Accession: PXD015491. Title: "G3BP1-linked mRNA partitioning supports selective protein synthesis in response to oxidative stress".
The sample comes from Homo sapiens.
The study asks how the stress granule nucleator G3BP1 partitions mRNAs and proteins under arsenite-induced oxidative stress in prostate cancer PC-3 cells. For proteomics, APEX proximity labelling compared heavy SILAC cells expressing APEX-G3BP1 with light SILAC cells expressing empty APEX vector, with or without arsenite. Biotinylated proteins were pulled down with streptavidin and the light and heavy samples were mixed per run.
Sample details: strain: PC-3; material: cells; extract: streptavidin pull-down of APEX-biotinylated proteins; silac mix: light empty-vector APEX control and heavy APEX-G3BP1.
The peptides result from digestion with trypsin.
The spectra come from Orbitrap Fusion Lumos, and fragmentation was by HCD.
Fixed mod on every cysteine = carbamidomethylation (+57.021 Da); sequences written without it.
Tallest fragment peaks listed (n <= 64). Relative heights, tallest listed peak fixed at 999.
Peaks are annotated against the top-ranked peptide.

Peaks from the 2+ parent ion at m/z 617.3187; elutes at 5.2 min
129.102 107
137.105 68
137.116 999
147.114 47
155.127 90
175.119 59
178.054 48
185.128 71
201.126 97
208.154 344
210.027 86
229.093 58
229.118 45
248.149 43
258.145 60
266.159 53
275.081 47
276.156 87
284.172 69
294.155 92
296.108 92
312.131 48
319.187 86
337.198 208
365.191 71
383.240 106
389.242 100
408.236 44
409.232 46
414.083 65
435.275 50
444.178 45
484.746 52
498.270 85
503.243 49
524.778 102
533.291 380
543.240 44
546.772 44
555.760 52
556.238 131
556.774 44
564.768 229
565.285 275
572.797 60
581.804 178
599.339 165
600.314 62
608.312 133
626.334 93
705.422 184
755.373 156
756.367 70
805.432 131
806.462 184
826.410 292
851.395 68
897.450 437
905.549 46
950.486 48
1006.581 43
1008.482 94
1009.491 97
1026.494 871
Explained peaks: y1 +K(+8) 155.127, y2 +E 284.172, y3 +V 383.240, y4 +D 498.270, y5 +Q 626.334, y6 +E 755.373, y7 +A 826.410, y8 +A 897.450, y9 +E 1026.494, y10^2 +K(+8) 581.804, b2 +AK(+8) 208.154, b3 +E 337.198, b4 +A 408.236, b6 +AE 608.312, b8 +QD 851.395, b9 +V 950.486, y1-H2O 137.116, y2-H2O 266.159, y9-H2O 1008.482, y10-H2O^2 572.797, b3-H2O 319.187, int. VE-CO 201.126, int. VE 229.118, int. AEQD 444.178, y9-H2O+i 1009.491
Likeliest peptide: AK(+8)EAAEQDVEK(+8), probability 99%
Modified residues: a heavy SILAC label on K2 and a heavy SILAC label on K11; Elemental formula: C38[13C]12H84N10[15N]4O21; Error: +0.7 ppm; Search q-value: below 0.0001; Protein match: Large ribosomal subunit protein eL13 (RPL13, P26373); Protein positions: 199-209; Protein's organism: Homo sapiens; Observed mass: 1232.623 Da; Order not fixed by the main ion series: none